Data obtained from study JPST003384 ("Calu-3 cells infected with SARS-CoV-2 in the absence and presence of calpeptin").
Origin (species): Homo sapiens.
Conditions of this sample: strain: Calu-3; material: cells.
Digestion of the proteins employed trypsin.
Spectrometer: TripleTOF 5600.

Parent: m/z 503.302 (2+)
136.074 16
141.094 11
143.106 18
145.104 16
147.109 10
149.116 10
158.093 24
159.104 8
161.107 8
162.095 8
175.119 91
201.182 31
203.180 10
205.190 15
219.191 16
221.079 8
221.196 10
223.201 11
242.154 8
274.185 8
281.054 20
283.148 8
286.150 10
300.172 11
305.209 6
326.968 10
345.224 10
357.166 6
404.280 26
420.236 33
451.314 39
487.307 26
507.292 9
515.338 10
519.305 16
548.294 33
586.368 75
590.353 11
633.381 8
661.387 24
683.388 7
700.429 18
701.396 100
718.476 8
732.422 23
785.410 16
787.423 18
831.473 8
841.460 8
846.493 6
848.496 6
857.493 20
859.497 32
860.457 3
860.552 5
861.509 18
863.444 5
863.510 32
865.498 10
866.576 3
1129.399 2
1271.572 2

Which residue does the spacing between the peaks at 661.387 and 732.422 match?
Peak-to-peak difference 71.035; matches alanine (A), residue mass 71.037.

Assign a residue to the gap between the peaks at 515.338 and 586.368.
Observed 71.030, residue mass 71.037, matched to alanine (A).

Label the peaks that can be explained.
175.119 y1; 586.368 y6; 548.294 b3; 420.236 b1; 158.093 y1-NH3; 661.387 b4; 732.422 b5; 345.224 y3; 515.338 y5; 831.473 b6; 274.185 y2

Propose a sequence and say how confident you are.
1) [iTRAQ8plex]-DAGLAVR [confident]

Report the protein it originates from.
Bifunctional purine biosynthesis protein ATIC (ATIC, P31939), residues 43 to 49.

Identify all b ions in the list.
b1, b3, b4, b5 and b6.

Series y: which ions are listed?
y1, y2, y3, y5 and y6.

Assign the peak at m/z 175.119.
m/z 175.119 is labelled y1, which refers to the last residue (R), charge 1+.